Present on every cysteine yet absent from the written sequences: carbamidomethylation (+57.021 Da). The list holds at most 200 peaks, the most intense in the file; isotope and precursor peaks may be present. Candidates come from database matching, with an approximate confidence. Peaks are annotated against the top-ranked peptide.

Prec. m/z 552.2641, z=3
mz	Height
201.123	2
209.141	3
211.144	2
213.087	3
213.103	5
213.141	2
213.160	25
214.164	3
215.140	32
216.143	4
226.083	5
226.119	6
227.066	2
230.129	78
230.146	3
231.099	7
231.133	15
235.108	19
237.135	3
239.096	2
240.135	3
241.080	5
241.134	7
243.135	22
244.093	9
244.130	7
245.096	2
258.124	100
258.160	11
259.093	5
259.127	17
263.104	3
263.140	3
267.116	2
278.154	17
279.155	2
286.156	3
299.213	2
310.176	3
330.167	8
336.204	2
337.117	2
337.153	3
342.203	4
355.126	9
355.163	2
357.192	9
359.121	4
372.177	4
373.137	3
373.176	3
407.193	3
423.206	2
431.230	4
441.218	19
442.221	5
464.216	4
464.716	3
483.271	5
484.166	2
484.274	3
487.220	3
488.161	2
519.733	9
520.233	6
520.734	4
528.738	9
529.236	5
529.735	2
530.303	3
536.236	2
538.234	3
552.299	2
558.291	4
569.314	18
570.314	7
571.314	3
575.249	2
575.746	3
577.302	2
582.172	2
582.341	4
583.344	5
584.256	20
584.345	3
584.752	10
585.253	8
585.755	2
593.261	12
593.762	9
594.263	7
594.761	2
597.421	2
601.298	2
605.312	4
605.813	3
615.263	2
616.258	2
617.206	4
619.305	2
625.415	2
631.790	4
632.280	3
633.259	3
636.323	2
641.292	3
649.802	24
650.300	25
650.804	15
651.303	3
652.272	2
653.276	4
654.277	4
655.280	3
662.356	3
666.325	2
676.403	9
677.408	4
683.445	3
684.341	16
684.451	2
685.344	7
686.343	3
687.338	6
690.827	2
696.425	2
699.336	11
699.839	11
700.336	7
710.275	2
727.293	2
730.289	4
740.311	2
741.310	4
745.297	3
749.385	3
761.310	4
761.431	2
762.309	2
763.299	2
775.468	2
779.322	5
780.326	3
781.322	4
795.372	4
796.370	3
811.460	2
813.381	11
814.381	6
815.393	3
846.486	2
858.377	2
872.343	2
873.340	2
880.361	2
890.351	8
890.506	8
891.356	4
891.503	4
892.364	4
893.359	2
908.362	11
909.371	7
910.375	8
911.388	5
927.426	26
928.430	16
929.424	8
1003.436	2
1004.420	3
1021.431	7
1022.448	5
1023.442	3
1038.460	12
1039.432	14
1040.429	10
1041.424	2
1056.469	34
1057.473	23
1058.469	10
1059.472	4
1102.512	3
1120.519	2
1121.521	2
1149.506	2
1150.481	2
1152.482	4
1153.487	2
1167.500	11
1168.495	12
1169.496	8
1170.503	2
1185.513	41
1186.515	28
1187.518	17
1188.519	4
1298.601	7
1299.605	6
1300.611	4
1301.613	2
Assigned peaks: VL internal at 213.160, VL internal 13C at 214.164, LE-CO internal at 215.140, LE-CO internal 13C at 216.143, EN-H2O internal at 226.083, a2 at 230.129, EE-CO internal at 231.099, a2 13C at 231.133, EE-H2O internal at 241.080, LE internal at 243.135, EN internal at 244.093, DK internal at 244.130, EN internal 13C at 245.096, b2 at 258.124, WV-CO internal at 258.160, EE internal at 259.093, b2 13C at 259.127, y2 at 278.154, y2 13C at 279.155, WV internal at 286.156, VLE internal at 342.203, EEN-H2O internal at 355.126, EDK-H2O internal at 355.163, b3 at 357.192, NED internal at 359.121, LEE internal at 372.177, EEN internal at 373.137, EDK internal at 373.176, y6²⁺ at 407.193, y3-H2O at 423.206, y3 at 441.218, y3 13C at 442.221, y7²⁺ at 464.216, y7²⁺ 13C at 464.716, ENED internal at 488.161, y8-H2O²⁺ at 519.733, y8-H2O²⁺ 13C at 520.233, y8-H2O²⁺ 13C2 at 520.734, y8²⁺ at 528.738, y8²⁺ 13C at 529.236, y8²⁺ 13C2 at 529.735, EDKY internal at 536.236, DKYM internal at 538.234, y4 at 569.314, y4 13C at 570.314, y4 13C2 at 571.314, y9-H2O²⁺ at 584.256, y9-H2O²⁺ 13C at 584.752, y9-H2O²⁺ 13C2 at 585.253, y9-H2O²⁺ 13C3 at 585.755, y9²⁺ at 593.261, y9²⁺ 13C at 593.762, y9²⁺ 13C2 at 594.263, y9²⁺ 13C3 at 594.761, y10-NH3²⁺ at 641.292, y10²⁺ at 649.802, y10²⁺ 13C at 650.300, y10²⁺ 13C2 at 650.804, y10²⁺ 13C3 at 651.303, y5-H2O at 666.325, y5 at 684.341, y5 13C at 685.344, y5 13C2 at 686.343, y11-NH3²⁺ at 690.827, y11²⁺ at 699.336, y11²⁺ 13C at 699.839, y11²⁺ 13C2 at 700.336, y6-H2O at 795.372, y6-H2O 13C at 796.370, y6 at 813.381, y6 13C at 814.381, y7 at 927.426, y7 13C at 928.430, y8-H2O at 1038.460, y8 at 1056.469, y8 13C at 1057.473, y8 13C2 at 1058.469, y8 13C3 at 1059.472, y9-H2O at 1167.500, y9-NH3 at 1168.495, y9-NH3 13C at 1169.496, y9-NH3 13C2 at 1170.503, y9 at 1185.513, y9 13C at 1186.515, y9 13C2 at 1187.518, y9 13C3 at 1188.519, y10 at 1298.601, y10 13C at 1299.605, y10 13C2 at 1300.611, y10 13C3 at 1301.613
Candidates, best first:
* AWVLEENEDKYMK [near certain, 99%]
Theoretical neutral mass: 1653.7709 Da | Mass error: -0.2 ppm | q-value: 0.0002 | Neutral mass: 1653.770 Da

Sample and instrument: The sample derives from Galleria mellonella. Sample conditions: material: saliva; time: larva; medium: beeswax. Protease: trypsin. Instrument: Q Exactive HF.